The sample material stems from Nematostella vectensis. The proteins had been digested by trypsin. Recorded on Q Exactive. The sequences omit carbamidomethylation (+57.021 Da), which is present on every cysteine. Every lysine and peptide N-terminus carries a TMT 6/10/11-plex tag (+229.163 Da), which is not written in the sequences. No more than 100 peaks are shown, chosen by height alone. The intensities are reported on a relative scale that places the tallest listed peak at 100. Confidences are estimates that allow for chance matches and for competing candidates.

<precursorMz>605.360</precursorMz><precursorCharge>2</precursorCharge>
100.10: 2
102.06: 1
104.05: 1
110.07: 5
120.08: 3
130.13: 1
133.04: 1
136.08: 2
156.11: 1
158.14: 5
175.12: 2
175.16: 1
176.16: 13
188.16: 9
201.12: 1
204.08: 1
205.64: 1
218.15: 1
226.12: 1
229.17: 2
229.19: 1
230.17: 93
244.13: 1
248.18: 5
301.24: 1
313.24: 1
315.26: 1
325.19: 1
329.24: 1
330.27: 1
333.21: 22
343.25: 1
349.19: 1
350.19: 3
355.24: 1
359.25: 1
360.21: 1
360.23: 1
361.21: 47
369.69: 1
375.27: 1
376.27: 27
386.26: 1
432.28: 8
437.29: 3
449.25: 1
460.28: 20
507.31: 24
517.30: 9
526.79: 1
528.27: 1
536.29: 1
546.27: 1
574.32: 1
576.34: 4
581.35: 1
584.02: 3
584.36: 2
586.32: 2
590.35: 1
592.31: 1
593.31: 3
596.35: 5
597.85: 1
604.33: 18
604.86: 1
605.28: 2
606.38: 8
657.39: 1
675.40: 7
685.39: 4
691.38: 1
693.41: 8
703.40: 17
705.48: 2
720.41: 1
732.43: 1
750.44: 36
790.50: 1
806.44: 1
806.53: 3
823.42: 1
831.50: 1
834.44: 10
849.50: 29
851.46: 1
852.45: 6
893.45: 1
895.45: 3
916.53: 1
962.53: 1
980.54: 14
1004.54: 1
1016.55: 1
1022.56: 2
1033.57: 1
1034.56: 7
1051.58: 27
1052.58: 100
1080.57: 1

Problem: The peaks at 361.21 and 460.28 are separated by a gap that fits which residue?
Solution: They sit 99.07 apart, and that matches valine (V) (residue mass 99.07).

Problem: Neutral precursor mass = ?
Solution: 1208.705 Da, obtained as 2 × (m/z − 1.00728).

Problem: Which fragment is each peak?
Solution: 376.27 = y_1; 507.31 = y_2; 693.41 = y_4; 750.44 = y_5; 849.50 = y_6; 361.21 = b_1; 460.28 = b_2; 517.30 = b_3; 703.40 = b_5; 834.44 = b_6; 359.25 = y_1-17; 675.40 = y_4-18; 732.43 = y_5-18; 831.50 = y_6-18; 586.32 = b_4-18; 685.39 = b_5-18; 333.21 = a_1; 432.28 = a_2; 806.44 = a_6; 596.35 = p-18^2; 226.12 = internal VGS-18; 244.13 = internal VGS; 104.05 = imm. M; 230.17 = whole tag

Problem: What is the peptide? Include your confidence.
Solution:
1) MVGSVMK, 0.90

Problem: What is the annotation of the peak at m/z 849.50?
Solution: The peak at m/z 849.50 belongs to y_6, i.e. the last 6 residues (VGSVMK), charge 1+.

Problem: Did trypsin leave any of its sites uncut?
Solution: None.

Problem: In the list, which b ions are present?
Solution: b1, b2, b3, b5 and b6.

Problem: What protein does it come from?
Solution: EF-hand domain-containing protein (NEMVEDRAFT_v1g228321, A7RMB4), residues 131 to 137; the same sequence is also encoded elsewhere (other genes: 2).